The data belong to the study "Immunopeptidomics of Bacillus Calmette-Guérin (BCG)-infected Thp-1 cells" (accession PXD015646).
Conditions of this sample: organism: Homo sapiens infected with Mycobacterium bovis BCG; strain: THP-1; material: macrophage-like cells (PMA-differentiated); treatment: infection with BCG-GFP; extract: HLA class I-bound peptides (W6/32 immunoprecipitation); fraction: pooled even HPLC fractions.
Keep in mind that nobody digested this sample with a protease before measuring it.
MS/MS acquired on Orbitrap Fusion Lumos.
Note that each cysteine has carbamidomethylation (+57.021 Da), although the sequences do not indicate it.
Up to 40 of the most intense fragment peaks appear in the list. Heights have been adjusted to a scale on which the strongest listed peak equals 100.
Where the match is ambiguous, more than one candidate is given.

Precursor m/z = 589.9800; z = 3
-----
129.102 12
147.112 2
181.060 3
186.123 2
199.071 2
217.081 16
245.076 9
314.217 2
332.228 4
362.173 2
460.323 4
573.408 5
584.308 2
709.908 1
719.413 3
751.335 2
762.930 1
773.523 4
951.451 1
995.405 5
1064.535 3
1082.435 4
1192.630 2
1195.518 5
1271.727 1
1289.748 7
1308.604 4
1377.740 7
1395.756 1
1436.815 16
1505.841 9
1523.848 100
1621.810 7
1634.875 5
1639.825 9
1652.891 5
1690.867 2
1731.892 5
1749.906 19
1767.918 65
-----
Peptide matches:
- DESFTRGSDSLIKGKK - secure, 99%
Theoretical neutral mass: 1766.9163 Da | Precursor mass error: +1.1 ppm | Cleavages seen: 10 of 15 | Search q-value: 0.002 | Source protein: Prohibitin-2 (PHB2, Q99623) | Residues: 284-299 | Precursor neutral mass: 1766.918 Da | Order not fixed by the main ion series: T5-D9, G14-K15
Assigned peaks:
147.112: y1 +K
332.228: y3 +GK
460.323: y4 +K
573.408: y5 +I
773.523: y7 +SL
1289.748: y12
1436.815: y13 +F
1523.848: y14 +S
1652.891: y15 +E
245.076: b2 +DE
995.405: b9
1082.435: b10 +S
1195.518: b11 +L
1308.604: b12 +I
1621.810: b15 +KGK
129.102: y1-H2O
314.217: y3-H2O
1271.727: y12-H2O
709.908: y13-H2O 2+
1505.841: y14-H2O
1634.875: y15-H2O
217.081: a2
584.308: precursor-NH3 3+
1767.918: precursor
186.123: int(KG)